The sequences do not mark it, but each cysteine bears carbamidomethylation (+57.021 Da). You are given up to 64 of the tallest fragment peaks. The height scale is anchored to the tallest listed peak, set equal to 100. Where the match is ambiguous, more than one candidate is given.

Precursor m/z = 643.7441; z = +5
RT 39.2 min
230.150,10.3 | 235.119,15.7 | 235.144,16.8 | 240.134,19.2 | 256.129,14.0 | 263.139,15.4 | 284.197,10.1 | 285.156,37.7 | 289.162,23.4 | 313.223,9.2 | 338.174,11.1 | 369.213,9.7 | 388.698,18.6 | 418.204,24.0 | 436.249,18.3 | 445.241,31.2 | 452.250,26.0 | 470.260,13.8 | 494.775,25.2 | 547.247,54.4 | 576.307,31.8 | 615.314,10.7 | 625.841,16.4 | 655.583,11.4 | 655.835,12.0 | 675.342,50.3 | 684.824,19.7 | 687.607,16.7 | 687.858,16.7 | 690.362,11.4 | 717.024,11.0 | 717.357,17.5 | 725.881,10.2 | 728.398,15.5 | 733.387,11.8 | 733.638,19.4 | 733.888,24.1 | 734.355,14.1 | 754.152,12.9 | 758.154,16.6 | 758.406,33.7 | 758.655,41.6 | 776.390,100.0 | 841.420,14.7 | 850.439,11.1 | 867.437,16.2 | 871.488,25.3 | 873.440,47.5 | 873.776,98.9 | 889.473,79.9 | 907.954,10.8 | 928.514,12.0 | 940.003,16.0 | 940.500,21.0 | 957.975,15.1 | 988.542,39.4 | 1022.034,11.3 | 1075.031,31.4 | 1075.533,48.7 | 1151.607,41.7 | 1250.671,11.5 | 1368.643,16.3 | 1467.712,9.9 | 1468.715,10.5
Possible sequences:
  GQVLAKPGTITPHTN(deam)FTAEVYVLTKEEGGR	leaning
  GQVLAKPGTITPHTNFTAEVYVLTKEEGGR selected as M+1	doubtful
Fragment annotation for the first candidate: y3 +GGR (289.162); y4 +E (418.204); y5 +E (547.247); y6 +K (675.342); y6++ (338.174); y7 +T (776.390); y7++ (388.698); y8 +L (889.473); y8++ (445.241); y9 +V (988.542); y9++ (494.775); y10 +Y (1151.607); y10++ (576.307); y11 +V (1250.671); y11++ (625.841); y12++ +E (690.362); y13++ +A (725.881); y17++ (957.975); y19++ +PH (1075.031); y19+++ (717.024); y24+++ (873.440); b3 +GQV (285.156); y15-NH3++ (841.420); b5-NH3 (452.250); TK internal (230.150); PH internal (235.119); VY-CO internal (235.144); PGT internal (256.129); VY internal (263.139); VLA internal (284.197); LAK internal (313.223); PGTI internal (369.213); PGTIT internal (470.260); y19+++ isotope (717.357); y24+++ isotope (873.776); y19++ isotope (1075.533)

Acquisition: Recorded for this sample: organism: SEM1b microbial consortium (Ruminiclostridium thermocellum, Coprothermobacter proteolyticus, Methanothermobacter thermautotrophicus and others); material: cells from culture; medium: spruce cellulose medium; time: 23 h. The protease used was trypsin. Fragmentation: HCD; instrument: Q Exactive.